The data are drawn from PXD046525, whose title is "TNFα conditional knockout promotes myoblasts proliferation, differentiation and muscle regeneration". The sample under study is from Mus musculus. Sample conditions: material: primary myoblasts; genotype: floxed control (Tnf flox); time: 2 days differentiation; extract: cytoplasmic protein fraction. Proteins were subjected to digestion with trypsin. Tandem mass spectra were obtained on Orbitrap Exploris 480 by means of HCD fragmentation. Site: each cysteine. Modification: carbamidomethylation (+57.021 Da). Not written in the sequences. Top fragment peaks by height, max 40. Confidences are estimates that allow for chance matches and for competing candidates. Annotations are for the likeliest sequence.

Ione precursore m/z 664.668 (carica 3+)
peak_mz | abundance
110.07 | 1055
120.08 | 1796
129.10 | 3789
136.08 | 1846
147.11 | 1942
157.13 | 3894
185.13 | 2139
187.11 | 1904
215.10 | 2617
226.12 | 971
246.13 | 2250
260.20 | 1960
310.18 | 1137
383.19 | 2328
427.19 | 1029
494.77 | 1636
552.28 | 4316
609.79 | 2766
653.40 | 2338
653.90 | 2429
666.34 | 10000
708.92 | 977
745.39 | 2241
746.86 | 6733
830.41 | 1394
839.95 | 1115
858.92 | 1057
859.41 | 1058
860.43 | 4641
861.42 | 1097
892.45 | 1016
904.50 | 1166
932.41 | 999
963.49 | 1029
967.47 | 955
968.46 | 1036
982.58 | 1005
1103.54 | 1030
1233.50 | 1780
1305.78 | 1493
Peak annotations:
- 110.07: imm H
- 129.10: y1-H2O
- 147.11: y1
- 187.11: a2
- 215.10: b2
- 260.20: y2
- 383.19: b4-H2O
- 427.19: int. PDVD
- 746.86: y13²⁺
- 830.41: y7
- 967.47: y8
Call: VDVSVPDVDVHGPDWN[Deamidated]LK (80%) / other (20%)